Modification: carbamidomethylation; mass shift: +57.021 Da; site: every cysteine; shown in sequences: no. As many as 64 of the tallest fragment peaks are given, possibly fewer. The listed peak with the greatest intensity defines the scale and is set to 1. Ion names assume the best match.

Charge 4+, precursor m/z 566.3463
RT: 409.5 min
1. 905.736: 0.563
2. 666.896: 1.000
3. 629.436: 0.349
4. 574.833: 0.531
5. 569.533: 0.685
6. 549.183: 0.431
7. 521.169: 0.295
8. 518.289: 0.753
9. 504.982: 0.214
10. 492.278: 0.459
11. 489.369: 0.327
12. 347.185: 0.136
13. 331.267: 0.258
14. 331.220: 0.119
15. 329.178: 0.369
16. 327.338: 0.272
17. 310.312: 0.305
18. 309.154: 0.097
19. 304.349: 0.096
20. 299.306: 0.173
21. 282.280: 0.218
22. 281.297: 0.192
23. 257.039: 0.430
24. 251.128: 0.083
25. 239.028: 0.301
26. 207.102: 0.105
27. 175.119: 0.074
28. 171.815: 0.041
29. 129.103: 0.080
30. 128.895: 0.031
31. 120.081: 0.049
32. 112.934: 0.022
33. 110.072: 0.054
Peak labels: 666.896 [b12++], 518.289 [b9++], 574.833 [b10++], 629.436 [y6], 129.103 [y1-H2O], 110.072 [imm(H)], 120.081 [imm(F)]
Top hit: AILRFPAHELIAAMVAAVLKK, 60%
Observed mass: 2261.356 Da

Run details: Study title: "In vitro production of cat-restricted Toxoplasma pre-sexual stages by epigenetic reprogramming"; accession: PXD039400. Species listed for the study: Homo sapiens and Toxoplasma gondii RH. Sample details: strain: RH AP2XII-1 mAID / AP2XI-2 mAID; material: infected human foreskin fibroblast cells; genotype: AP2XII-1 and AP2XI-2 conditional double knockdown (auxin-inducible degron); treatment: indole-3-acetic acid (AP2 depletion); time: 48 h; medium: DMEM with 10% fetal bovine serum. Enzyme used for proteolysis: trypsin. Run on Q Exactive HF.